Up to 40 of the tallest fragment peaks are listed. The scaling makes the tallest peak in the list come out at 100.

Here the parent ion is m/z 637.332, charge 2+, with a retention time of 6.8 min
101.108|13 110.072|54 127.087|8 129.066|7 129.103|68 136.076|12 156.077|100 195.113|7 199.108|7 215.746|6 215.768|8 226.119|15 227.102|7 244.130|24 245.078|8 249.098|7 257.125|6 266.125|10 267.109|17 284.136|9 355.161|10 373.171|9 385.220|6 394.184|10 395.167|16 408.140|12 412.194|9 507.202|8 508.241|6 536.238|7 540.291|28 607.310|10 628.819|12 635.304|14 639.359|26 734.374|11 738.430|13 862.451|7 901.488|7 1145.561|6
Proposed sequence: KDEYVVKQQH (prob. 0.99)
Mods: none
Chemical formula: C56H88N16O18
Bonds covered: 9 of 9
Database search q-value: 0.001
Organism: Hermetia illucens
Precursor neutral mass: 1272.649 Da
Identified fragments: 101.108 (a1) | 110.072 (imm H) | 136.076 (imm Y) | 156.077 (y1) | 226.119 (b2-H2O) | 227.102 (b2-NH3) | 244.130 (b2) | 245.078 (int(DE)) | 257.125 (int(QQ)) | 266.125 (y2-H2O) | 267.109 (y2-NH3) | 284.136 (y2) | 355.161 (b3-H2O) | 373.171 (b3) | 385.220 (int(KQQ)) | 394.184 (y3-H2O) | 395.167 (y3-NH3) | 408.140 (int(DEY)) | 412.194 (y3) | 508.241 (a4) | 536.238 (b4) | 540.291 (y4) | 607.310 (a5) | 628.819 (p-NH3++) | 635.304 (b5) | 639.359 (y5) | 734.374 (b6) | 738.430 (y6) | 901.488 (y7) | 1145.561 (y9)

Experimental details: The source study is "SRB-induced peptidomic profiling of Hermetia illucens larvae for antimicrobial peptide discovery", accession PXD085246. The sample analysed here came from Hermetia illucens. Keep in mind that nobody digested this sample with a protease before measuring it. Fragmentation: HCD; instrument: Q Exactive HF-X.